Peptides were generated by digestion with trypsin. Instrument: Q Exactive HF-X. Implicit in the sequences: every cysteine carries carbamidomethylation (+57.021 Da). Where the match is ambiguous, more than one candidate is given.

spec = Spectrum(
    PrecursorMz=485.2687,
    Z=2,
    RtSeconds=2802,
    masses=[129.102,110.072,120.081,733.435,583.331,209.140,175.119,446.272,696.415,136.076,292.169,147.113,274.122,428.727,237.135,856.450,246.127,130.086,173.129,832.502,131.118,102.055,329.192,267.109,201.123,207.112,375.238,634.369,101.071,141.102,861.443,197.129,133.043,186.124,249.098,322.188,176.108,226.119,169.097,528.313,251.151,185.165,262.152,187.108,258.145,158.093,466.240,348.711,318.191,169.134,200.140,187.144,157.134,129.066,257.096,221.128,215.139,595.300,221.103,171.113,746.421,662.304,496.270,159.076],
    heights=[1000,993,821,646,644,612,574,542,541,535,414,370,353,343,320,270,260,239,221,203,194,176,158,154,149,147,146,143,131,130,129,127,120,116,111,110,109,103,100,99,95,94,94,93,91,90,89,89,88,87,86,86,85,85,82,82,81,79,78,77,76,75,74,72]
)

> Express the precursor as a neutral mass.
The calculation (m/z − 1.00728) × 2 returns 968.523 Da.

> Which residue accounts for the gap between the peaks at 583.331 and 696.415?
With a residue mass of 113.084, leucine or isoleucine (L/I) matches the gap of 113.084.

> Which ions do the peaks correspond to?
175.119 -> y1 +R, 262.152 -> y2 +S, 375.238 -> y3 +I, 446.272 -> y4 +A, 583.331 -> y5 +H, 292.169 -> y5²⁺, 696.415 -> y6 +L, 348.711 -> y6²⁺, 856.450 -> y7 +C, 428.727 -> y7²⁺, 274.122 -> b2 +IC, 595.300 -> b5 +LHA, 158.093 -> y1-NH3, 246.127 -> a2, 322.188 -> LHA internal, 110.072 -> immonium H, 133.043 -> immonium C(cam)

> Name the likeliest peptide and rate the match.
ICLHAISR
Confidence in the match: 0.99
Other contenders: nothing close